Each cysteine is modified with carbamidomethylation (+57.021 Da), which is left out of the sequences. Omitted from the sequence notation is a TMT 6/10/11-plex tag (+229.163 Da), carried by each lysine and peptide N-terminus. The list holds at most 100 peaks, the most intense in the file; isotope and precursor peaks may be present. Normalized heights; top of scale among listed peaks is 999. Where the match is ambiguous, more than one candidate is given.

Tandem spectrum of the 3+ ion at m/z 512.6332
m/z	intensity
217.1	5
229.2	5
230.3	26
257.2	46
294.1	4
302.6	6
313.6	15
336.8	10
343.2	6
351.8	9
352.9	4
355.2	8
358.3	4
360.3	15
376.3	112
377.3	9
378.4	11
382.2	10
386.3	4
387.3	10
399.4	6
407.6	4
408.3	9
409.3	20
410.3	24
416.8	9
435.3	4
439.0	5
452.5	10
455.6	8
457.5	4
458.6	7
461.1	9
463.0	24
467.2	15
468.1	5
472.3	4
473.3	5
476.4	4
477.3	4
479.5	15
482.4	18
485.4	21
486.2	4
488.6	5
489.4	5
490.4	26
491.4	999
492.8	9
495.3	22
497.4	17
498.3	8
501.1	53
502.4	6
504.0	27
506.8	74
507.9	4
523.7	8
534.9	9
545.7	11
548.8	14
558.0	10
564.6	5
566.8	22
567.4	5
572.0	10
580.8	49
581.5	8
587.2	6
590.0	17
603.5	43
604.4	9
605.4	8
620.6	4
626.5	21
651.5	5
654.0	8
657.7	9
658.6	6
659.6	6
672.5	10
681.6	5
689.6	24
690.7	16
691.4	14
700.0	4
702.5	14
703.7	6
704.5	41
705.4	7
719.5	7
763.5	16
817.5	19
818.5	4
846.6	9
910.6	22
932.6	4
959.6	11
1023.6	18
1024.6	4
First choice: FLICM(ox)LHK
Probability: 0.99
PTMs: oxidation on M5 | Elemental formula: C65[13C]8H120N14[15N]2O15S2 | Monoisotopic mass: 1534.8770 Da | Error: +0.5 ppm | Share of listed intensity explained: 16% | Backbone bonds with an ion: 5 of 7 | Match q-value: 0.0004 | Observed mass: 1534.878 Da | Residues the ladder does not order: F1-L2, C4-M5
Identified fragments: {"376.3": "y1", "506.8": "prec-18^3", "257.2": "y2^2", "603.5": "b3", "490.4": "b2", "495.3": "y2-18", "910.6": "b5", "626.5": "y3", "604.4": "b3 13C"}

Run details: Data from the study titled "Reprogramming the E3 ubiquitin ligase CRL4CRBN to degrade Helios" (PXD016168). Derived from Homo sapiens. The sample: run type: fraction series; strain: Jurkat; material: cells; health: T-cell acute lymphoblastic leukemia cell line; time: 4 hours; tmt channels: vehicle (DMSO) x3, ALV1 1 µM, ALV2 1 µM; fraction: 10. Protease for the digest: trypsin. Which instrument and fragmentation? Orbitrap Fusion Lumos and CID. Low-resolution MS/MS; allow 0.5 m/z on fragment masses.